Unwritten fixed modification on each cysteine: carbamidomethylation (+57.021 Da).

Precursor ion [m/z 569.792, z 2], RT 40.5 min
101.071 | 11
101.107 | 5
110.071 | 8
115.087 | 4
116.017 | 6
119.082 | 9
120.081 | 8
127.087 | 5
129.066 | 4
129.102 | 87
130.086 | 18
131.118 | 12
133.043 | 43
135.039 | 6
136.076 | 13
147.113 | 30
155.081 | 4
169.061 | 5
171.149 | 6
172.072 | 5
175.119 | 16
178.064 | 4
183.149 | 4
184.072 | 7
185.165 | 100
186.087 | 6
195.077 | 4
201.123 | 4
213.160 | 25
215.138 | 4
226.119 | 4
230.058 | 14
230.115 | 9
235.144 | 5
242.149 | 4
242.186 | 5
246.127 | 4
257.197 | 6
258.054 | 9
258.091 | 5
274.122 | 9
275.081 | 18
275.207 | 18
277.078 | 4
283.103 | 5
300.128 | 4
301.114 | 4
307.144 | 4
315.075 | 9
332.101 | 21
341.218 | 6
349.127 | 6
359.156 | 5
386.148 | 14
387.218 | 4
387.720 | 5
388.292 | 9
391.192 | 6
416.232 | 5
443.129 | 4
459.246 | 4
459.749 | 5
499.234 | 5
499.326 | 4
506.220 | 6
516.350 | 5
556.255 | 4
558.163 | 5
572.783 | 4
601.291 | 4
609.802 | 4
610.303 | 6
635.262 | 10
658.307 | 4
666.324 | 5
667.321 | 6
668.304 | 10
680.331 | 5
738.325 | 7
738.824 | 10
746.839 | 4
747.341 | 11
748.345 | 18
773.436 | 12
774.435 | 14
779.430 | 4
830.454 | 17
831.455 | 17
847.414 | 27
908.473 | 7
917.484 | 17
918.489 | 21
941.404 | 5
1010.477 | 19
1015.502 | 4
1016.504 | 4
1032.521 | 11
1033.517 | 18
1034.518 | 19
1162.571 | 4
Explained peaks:
* 175.119 = y1
* 391.192 = y3
* 506.220 = y4
* 635.262 = y5
* 748.345 = y6
* 847.414 = y7
* 1010.477 = y8
* 101.107 = a1
* 136.076 = imm. Y
Top candidate: KYVLEDTDR
How sure: 90%
Molecular formula: C49H79N13O18
Calculated monoisotopic mass: 1137.5666 Da
Intensity explained: 11%
Bond coverage: 7 of 8
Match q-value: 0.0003
Stretches of unproven order: T7-D8
Probable second peptide in the scan: VLCNGQDSGPCQLKK, 3+, precursor 568.61. Ions: y1 147.113, b2 213.160, y2 275.207, y3 388.292, y4 516.350, y6 773.436, y7 830.454, y8 917.484

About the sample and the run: Species of origin: Dreissena rostriformis bugensis. Sample details: material: digestive gland. The digest was prepared with trypsin. Spectra from Q Exactive HF-X.